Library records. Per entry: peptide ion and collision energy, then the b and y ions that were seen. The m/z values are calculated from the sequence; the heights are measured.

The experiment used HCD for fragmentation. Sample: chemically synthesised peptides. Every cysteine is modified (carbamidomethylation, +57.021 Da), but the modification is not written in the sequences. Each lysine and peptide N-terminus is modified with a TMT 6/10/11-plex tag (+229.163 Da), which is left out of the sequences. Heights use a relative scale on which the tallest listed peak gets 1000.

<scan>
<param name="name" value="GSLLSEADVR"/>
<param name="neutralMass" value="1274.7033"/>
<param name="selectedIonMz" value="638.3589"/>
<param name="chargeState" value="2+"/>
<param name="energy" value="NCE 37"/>
<ms2>
<peak mz="175.119" intensity="200" annotation="y1"/>
<peak mz="274.187" intensity="1000" annotation="y2"/>
<peak mz="287.192" intensity="40" annotation="b1"/>
<peak mz="374.224" intensity="80" annotation="b2"/>
<peak mz="460.251" intensity="40" annotation="y4"/>
<peak mz="487.308" intensity="150" annotation="b3"/>
<peak mz="600.392" intensity="130" annotation="b4"/>
<peak mz="676.326" intensity="20" annotation="y6"/>
<peak mz="687.424" intensity="80" annotation="b5"/>
<peak mz="789.410" intensity="20" annotation="y7"/>
<peak mz="816.466" intensity="100" annotation="b6"/>
<peak mz="887.504" intensity="50" annotation="b7"/>
<peak mz="902.494" intensity="20" annotation="y8"/>
<peak mz="989.526" intensity="10" annotation="y9"/>
<peak mz="1002.531" intensity="380" annotation="b8"/>
</ms2>
</scan>

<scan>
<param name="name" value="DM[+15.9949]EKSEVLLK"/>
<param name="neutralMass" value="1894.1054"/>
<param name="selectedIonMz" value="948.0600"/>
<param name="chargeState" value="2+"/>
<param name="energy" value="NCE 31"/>
<ms2>
<peak mz="345.197" intensity="260" annotation="b1"/>
<peak mz="376.276" intensity="1000" annotation="y1"/>
<peak mz="489.360" intensity="490" annotation="y2"/>
<peak mz="492.233" intensity="50" annotation="b2"/>
<peak mz="597.807" intensity="50" annotation="b6(2+)"/>
<peak mz="602.444" intensity="340" annotation="y3"/>
<peak mz="621.275" intensity="90" annotation="b3"/>
<peak mz="637.926" intensity="290" annotation="y7(2+)"/>
<peak mz="647.342" intensity="50" annotation="b7(2+)"/>
<peak mz="701.512" intensity="230" annotation="y4"/>
<peak mz="702.447" intensity="50" annotation="y8(2+)"/>
<peak mz="703.884" intensity="170" annotation="b8(2+)"/>
<peak mz="760.426" intensity="210" annotation="b9(2+)"/>
<peak mz="775.965" intensity="870" annotation="y9(2+)"/>
<peak mz="830.555" intensity="110" annotation="y5"/>
<peak mz="917.587" intensity="230" annotation="y6"/>
<peak mz="978.533" intensity="100" annotation="b4"/>
<peak mz="1194.608" intensity="150" annotation="b6"/>
<peak mz="1274.845" intensity="150" annotation="y7"/>
<peak mz="1293.676" intensity="150" annotation="b7"/>
<peak mz="1403.887" intensity="50" annotation="y8"/>
<peak mz="1406.760" intensity="220" annotation="b8"/>
<peak mz="1519.844" intensity="210" annotation="b9"/>
<peak mz="1550.923" intensity="50" annotation="y9"/>
</ms2>
</scan>

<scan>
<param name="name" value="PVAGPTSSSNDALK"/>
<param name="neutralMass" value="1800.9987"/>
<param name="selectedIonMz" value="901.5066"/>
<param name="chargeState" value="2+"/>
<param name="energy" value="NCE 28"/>
<ms2>
<peak mz="327.223" intensity="20" annotation="b1"/>
<peak mz="376.276" intensity="680" annotation="y1"/>
<peak mz="426.291" intensity="730" annotation="b2"/>
<peak mz="489.360" intensity="190" annotation="y2"/>
<peak mz="497.328" intensity="860" annotation="b3"/>
<peak mz="554.350" intensity="480" annotation="b4"/>
<peak mz="560.397" intensity="1000" annotation="y3"/>
<peak mz="624.835" intensity="30" annotation="y10(2+)"/>
<peak mz="653.346" intensity="10" annotation="y11(2+)"/>
<peak mz="675.424" intensity="70" annotation="y4"/>
<peak mz="688.865" intensity="10" annotation="y12(2+)"/>
<peak mz="752.450" intensity="90" annotation="b6"/>
<peak mz="789.467" intensity="40" annotation="y5"/>
<peak mz="839.482" intensity="80" annotation="b7"/>
<peak mz="876.499" intensity="100" annotation="y6"/>
<peak mz="926.514" intensity="60" annotation="b8"/>
<peak mz="963.531" intensity="90" annotation="y7"/>
<peak mz="1013.547" intensity="30" annotation="b9"/>
<peak mz="1050.563" intensity="60" annotation="y8"/>
<peak mz="1127.589" intensity="20" annotation="b10"/>
<peak mz="1151.611" intensity="20" annotation="y9"/>
<peak mz="1242.616" intensity="330" annotation="b11"/>
<peak mz="1248.663" intensity="200" annotation="y10"/>
<peak mz="1305.685" intensity="280" annotation="y11"/>
<peak mz="1313.653" intensity="70" annotation="b12"/>
<peak mz="1376.722" intensity="180" annotation="y12"/>
<peak mz="1426.738" intensity="90" annotation="b13"/>
<peak mz="1475.790" intensity="30" annotation="y13"/>
</ms2>
</scan>

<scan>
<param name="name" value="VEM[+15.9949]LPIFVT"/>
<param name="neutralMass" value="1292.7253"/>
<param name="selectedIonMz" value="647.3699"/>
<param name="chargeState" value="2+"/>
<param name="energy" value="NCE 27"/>
<ms2>
<peak mz="120.066" intensity="20" annotation="y1"/>
<peak mz="219.134" intensity="90" annotation="y2"/>
<peak mz="366.202" intensity="30" annotation="y3"/>
<peak mz="458.281" intensity="10" annotation="b2"/>
<peak mz="576.339" intensity="30" annotation="y5"/>
<peak mz="605.317" intensity="70" annotation="b3"/>
<peak mz="718.401" intensity="650" annotation="b4"/>
<peak mz="815.453" intensity="10" annotation="b5"/>
<peak mz="928.538" intensity="1000" annotation="b6"/>
<peak mz="1075.606" intensity="630" annotation="b7"/>
<peak mz="1174.674" intensity="20" annotation="b8"/>
</ms2>
</scan>

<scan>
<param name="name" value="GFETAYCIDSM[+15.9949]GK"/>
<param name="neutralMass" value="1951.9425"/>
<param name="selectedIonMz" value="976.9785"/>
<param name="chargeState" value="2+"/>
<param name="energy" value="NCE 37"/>
<ms2>
<peak mz="287.192" intensity="425" annotation="b1"/>
<peak mz="376.276" intensity="500" annotation="y1"/>
<peak mz="433.297" intensity="612" annotation="y2"/>
<peak mz="434.260" intensity="400" annotation="b2"/>
<peak mz="563.303" intensity="962" annotation="b3"/>
<peak mz="580.333" intensity="50" annotation="y3"/>
<peak mz="664.350" intensity="888" annotation="b4"/>
<peak mz="667.365" intensity="150" annotation="y4"/>
<peak mz="735.387" intensity="1000" annotation="b5"/>
<peak mz="898.451" intensity="663" annotation="b6"/>
<peak mz="1058.481" intensity="500" annotation="b7"/>
<peak mz="1171.566" intensity="188" annotation="b8"/>
<peak mz="1218.570" intensity="50" annotation="y8"/>
<peak mz="1286.592" intensity="650" annotation="b9"/>
<peak mz="1373.625" intensity="137" annotation="b10"/>
</ms2>
</scan>

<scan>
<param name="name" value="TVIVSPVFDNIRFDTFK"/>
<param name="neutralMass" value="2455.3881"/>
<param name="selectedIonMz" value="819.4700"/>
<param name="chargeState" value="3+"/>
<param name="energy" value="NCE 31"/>
<ms2>
<peak mz="331.218" intensity="270" annotation="b1"/>
<peak mz="376.276" intensity="157" annotation="y1"/>
<peak mz="430.286" intensity="315" annotation="b2"/>
<peak mz="523.344" intensity="67" annotation="y2"/>
<peak mz="543.370" intensity="348" annotation="b3"/>
<peak mz="578.340" intensity="56" annotation="y7(2+)"/>
<peak mz="624.392" intensity="427" annotation="y3"/>
<peak mz="635.361" intensity="1000" annotation="y8(2+)"/>
<peak mz="642.439" intensity="326" annotation="b4"/>
<peak mz="692.875" intensity="45" annotation="y9(2+)"/>
<peak mz="729.471" intensity="303" annotation="b5"/>
<peak mz="739.419" intensity="112" annotation="y4"/>
<peak mz="766.409" intensity="34" annotation="y10(2+)"/>
<peak mz="785.961" intensity="101" annotation="b12(2+)"/>
<peak mz="859.496" intensity="34" annotation="b13(2+)"/>
<peak mz="864.470" intensity="303" annotation="y12(2+)"/>
<peak mz="886.487" intensity="157" annotation="y5"/>
<peak mz="907.986" intensity="449" annotation="y13(2+)"/>
<peak mz="917.009" intensity="596" annotation="b14(2+)"/>
<peak mz="925.592" intensity="101" annotation="b7"/>
<peak mz="957.520" intensity="449" annotation="y14(2+)"/>
<peak mz="967.533" intensity="34" annotation="b15(2+)"/>
<peak mz="1014.062" intensity="483" annotation="y15(2+)"/>
<peak mz="1041.067" intensity="56" annotation="b16(2+)"/>
<peak mz="1063.596" intensity="438" annotation="y16(2+)"/>
<peak mz="1072.660" intensity="34" annotation="b8"/>
<peak mz="1187.687" intensity="348" annotation="b9"/>
<peak mz="1269.715" intensity="22" annotation="y8"/>
<peak mz="1301.730" intensity="34" annotation="b10"/>
<peak mz="1727.932" intensity="34" annotation="y12"/>
<peak mz="1814.964" intensity="22" annotation="y13"/>
</ms2>
</scan>